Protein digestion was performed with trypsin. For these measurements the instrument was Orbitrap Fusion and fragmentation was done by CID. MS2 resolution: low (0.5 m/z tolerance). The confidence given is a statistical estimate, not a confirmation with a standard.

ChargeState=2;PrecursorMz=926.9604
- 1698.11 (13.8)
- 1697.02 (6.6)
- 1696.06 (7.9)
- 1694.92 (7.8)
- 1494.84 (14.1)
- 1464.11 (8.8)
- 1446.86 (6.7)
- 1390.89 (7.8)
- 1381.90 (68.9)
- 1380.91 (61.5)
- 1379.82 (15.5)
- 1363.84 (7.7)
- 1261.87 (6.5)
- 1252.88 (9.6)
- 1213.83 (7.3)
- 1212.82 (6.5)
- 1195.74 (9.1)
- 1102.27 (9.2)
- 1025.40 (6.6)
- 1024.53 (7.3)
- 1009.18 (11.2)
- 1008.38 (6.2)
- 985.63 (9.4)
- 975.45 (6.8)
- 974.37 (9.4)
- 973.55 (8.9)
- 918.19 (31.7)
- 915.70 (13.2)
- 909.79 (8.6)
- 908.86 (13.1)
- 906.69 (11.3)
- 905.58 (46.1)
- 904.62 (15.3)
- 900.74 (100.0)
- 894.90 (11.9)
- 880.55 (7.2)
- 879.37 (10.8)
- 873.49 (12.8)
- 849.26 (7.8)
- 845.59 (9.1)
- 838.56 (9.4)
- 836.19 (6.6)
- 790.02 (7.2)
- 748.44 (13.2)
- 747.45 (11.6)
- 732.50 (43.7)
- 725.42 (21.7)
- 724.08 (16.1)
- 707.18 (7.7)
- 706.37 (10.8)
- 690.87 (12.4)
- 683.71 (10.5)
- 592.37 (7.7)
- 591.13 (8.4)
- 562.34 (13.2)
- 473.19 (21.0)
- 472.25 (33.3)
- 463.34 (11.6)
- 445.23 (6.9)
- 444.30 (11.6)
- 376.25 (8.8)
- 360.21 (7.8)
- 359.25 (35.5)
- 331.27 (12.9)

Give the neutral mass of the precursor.
1851.906 Da, from (m/z − 1.00728) × 2.

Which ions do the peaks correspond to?
ion	m/z
y1	376.25
y2	463.34
y3	562.34
y4	725.42
y5	838.56
y6	985.63
y8	1195.74
y9	1252.88
y11++	732.50
y12++	790.02
y1-NH3	359.25
y11-NH3	1446.86
precursor-H2O++	918.19
y1-NH3 isotope	360.21

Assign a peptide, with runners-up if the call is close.
NC(cam)DPNGPLM(ox)LYVSK(tmt), 99%

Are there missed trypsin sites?
No missed sites.

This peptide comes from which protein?
Elongation factor 2 (PAPYR_8680, A0ABQ8UCI6), residues 432 to 445; number of other genes with the same peptide: 1.

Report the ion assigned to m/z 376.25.
Assignment for m/z 376.25: y1, i.e. the last residue (K), charge 1+.